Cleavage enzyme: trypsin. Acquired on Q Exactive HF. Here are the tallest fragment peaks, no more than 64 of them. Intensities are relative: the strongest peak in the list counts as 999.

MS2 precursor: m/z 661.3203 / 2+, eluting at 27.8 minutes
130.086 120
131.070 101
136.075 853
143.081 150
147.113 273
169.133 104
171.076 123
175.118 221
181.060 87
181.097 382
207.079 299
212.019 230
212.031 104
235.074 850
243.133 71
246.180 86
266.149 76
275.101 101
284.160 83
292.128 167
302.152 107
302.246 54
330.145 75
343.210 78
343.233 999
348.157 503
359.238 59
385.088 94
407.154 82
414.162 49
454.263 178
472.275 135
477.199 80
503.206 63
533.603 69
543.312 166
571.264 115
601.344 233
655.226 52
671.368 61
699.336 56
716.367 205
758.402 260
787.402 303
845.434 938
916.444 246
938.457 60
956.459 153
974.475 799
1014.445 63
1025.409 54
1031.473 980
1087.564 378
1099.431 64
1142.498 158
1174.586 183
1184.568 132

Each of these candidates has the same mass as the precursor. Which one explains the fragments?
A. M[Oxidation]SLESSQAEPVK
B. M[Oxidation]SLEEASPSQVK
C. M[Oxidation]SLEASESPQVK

A fits best. A count of matched b and y ions gives 14 for A, 9 for B and 9 for C.

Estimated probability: 99%
Ion assignments: 147.113 (y1); 246.180 (y2); 343.233 (y3); 472.275 (y4); 543.312 (y5); 671.368 (y6); 758.402 (y7); 845.434 (y8); 974.475 (y9); 1087.564 (y10); 1174.586 (y11); 235.074 (b2); 348.157 (b3); 477.199 (b4); 130.086 (y1-NH3); 454.263 (y4-H2O); 956.459 (y9-H2O); 171.076 (b2-CH4SO); 284.160 (b3-CH4SO); 330.145 (b3-H2O); 207.079 (a2); 243.133 (internal LE)
Another precursor seems to contribute: YQDEADQNALR, charge 2, m/z 661.80; its peaks: 175.118 (y1); 292.128 (b2); 359.238 (y3); 407.154 (b3); 601.344 (y5); 716.367 (y6); 787.402 (y7); 916.444 (y8); 1031.473 (y9)